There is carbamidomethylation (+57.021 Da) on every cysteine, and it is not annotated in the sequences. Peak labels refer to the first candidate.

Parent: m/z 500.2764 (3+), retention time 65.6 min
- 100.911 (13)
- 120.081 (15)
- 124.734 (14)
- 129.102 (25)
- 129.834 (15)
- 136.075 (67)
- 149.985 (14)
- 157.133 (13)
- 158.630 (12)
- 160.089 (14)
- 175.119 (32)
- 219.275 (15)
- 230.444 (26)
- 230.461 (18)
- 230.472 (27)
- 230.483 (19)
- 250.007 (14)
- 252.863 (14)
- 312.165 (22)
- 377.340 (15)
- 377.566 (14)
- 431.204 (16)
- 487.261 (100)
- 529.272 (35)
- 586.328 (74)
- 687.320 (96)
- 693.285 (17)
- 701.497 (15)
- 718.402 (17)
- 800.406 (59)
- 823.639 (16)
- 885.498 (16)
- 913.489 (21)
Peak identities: 175.119 y1, 487.261 y5, 586.328 y6, 687.320 b6, 800.406 b7, 913.489 b8, 312.165 y3-NH3, 885.498 a8
Leading candidate: MRNGIDILVGTPGR
P(correct): 0.90
Calculated monoisotopic mass: 1497.8086 Da; Matched intensity: 47%; Bonds covered: 5 of 13; Source protein: Nucleolar RNA helicase 2 (DDX21, Q9NR30); Position in protein: 305-318; Protein's organism: Homo sapiens; Residues whose order the peaks leave open: M1-D6, G10-G13

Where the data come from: The material is from Homo sapiens. Experimental condition: strain: HEK293T; material: cells, streptavidin pull-down of biotinylated proteins; treatment: biotin; dose: 500 µM biotin; time: 3 h biotin labelling; medium: DMEM with 10% fetal bovine serum. Peptides were generated by digestion with trypsin. Note that the data were acquired on LTQ Orbitrap Velos with HCD fragmentation.